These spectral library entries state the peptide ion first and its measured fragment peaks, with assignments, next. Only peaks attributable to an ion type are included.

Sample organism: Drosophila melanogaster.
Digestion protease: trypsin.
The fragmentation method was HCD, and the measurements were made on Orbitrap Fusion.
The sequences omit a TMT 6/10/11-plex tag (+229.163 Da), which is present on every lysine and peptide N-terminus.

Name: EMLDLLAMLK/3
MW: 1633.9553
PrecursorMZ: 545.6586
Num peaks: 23
157.13 11 internal-LA-28
175.09 50 internal-AM-28
185.13 13 internal-LA
203.09 25 internal-AM
229.12 14 internal-LD
230.17 107 intact tag
359.21 56 b1
359.25 12 y1-17
376.28 599 y1
462.26 11 a2
489.36 565 y2
490.25 96 b2
575.34 11 a3
603.34 66 b3
620.40 316 y3
691.44 296 y4
718.37 999 b4
803.46 40 a5
804.52 22 y5
831.45 609 b5
916.54 12 a6
944.54 97 b6
1015.57 71 b7
Assignment confidence: near certain, 99%

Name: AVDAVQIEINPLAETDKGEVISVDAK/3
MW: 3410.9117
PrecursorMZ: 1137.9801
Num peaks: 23
230.17 999 intact tag
243.13 54 internal-IE
273.21 95 a1
301.21 170 b1
376.28 376 y1
400.28 103 b2
447.31 438 y2
515.30 455 b3
562.34 121 y3
586.34 363 b4
685.41 249 b5
748.44 113 y5
752.46 145 y10^2
813.47 398 b6
860.50 73 y12^2
926.55 162 b7
960.59 63 y7
1055.59 249 b8
1065.61 60 y16^2
1066.11 136 y16^2 13C
1146.66 89 y9
1168.68 86 b9
1282.72 76 b10
Assignment confidence: near certain, 99%

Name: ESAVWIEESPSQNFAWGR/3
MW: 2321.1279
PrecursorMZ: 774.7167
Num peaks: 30
120.08 107 Imm-F
157.10 50 internal-SP-28
159.09 334 Imm-W
175.12 178 y1
185.09 54 internal-SP
230.17 504 intact tag
232.14 127 y2
241.08 58 internal-EE-18
243.13 64 internal-IE
259.09 48 internal-EE
359.21 73 b1
418.22 113 y3
446.24 76 b2
489.26 108 y4
489.29 78 a3
517.28 421 b3
588.36 125 a4
616.35 999 b4
636.33 79 y5
750.37 108 y6
802.43 692 b5
878.43 76 y7
915.51 141 b6
965.46 130 y8
1044.56 79 b7
1062.51 381 y9
1149.54 124 y10
1150.55 131 y10 13C
1278.58 55 y11
1279.59 69 y11 13C
Assignment confidence: near certain, 99%

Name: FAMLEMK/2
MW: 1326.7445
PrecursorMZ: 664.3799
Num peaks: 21
120.08 47 Imm-F
230.17 999 intact tag
349.24 198 a1
376.28 401 y1
377.24 351 b1
420.28 99 a2
448.28 365 b2
507.32 333 y2
551.32 64 a3
579.32 379 b3
618.35 29 y3-18
636.36 242 y3
655.38 27 p-18^2
692.40 226 b4
749.44 210 y4
793.45 55 a5
821.44 357 b5
880.48 188 y5
924.49 18 a6
951.52 272 y6
952.48 75 b6
Assignment confidence: near certain, 99%

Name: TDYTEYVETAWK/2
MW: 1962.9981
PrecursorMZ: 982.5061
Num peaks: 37
136.08 73 Imm-Y
159.09 55 Imm-W
230.17 999 intact tag
303.22 74 a1
331.22 132 b1
376.28 538 y1
394.16 29 internal-YTE
446.24 641 b2
562.35 360 y2
581.31 90 a3
609.31 173 b3
633.39 180 y3
682.36 53 a4
692.35 34 b4-18
710.36 159 b4
734.44 251 y4
811.40 120 a5
821.39 44 b5-18
839.40 458 b5
845.47 37 y5-18
863.48 187 y5
962.55 139 y6
973.50 53 p-18^2
974.47 125 a6
1002.46 427 b6
1073.53 38 a7
1101.53 217 b7
1125.61 106 y7
1202.58 25 a8
1230.57 185 b8
1254.66 64 y8
1313.61 76 b9-18
1331.62 104 b9
1355.70 56 y9
1384.64 67 b10-18
1402.65 70 b10
1518.77 54 y10
Assignment confidence: near certain, 99%